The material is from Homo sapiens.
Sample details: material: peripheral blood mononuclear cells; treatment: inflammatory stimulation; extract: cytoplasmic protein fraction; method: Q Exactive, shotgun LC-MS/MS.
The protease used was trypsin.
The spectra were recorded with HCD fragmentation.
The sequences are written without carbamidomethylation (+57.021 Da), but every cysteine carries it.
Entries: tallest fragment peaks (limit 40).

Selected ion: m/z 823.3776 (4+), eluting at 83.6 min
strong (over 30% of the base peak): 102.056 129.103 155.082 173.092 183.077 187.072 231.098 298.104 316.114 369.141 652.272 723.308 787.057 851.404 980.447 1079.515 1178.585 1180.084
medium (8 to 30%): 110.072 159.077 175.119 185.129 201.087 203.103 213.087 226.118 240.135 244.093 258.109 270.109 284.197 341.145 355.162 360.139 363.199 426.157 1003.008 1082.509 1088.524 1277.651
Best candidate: EADAGETEEPGAEGAGKGEEVVVVEKACESTR
Match confidence: probable
Calculated mass: 3289.4892 Da
Intensity explained: 81%
Backbone bonds with an ion: 13 of 31
Measured neutral mass: 3289.481 Da
Order not shown by the fragments: E1-A2, A4-E9, P10-E13, G14-V21, C28-E29, S30-T31
Peaks accounted for:
m/z 102.056: a1
m/z 155.082: internal PG
m/z 159.077: internal AD-CO
m/z 173.092: a2
m/z 175.119: y1
m/z 183.077: b2-H2O
m/z 187.072: internal AD
m/z 201.087: b2
m/z 203.103: internal ET-CO
m/z 213.087: internal ET-H2O
m/z 226.118: internal PGA
m/z 231.098: internal ET
m/z 244.093: internal DAG
m/z 258.109: internal ADA
m/z 298.104: b3-H2O
m/z 316.114: b3
m/z 355.162: internal EPGA
m/z 360.139: internal ETE
m/z 363.199: y3
m/z 369.141: b4-H2O
m/z 652.272: y5
m/z 723.308: y6
m/z 787.057: y23(3+)
m/z 851.404: y7
m/z 980.447: y8
m/z 1003.008: y19(2+)
m/z 1079.515: y9
m/z 1178.585: y10
m/z 1180.084: y23(2+)
m/z 1277.651: y11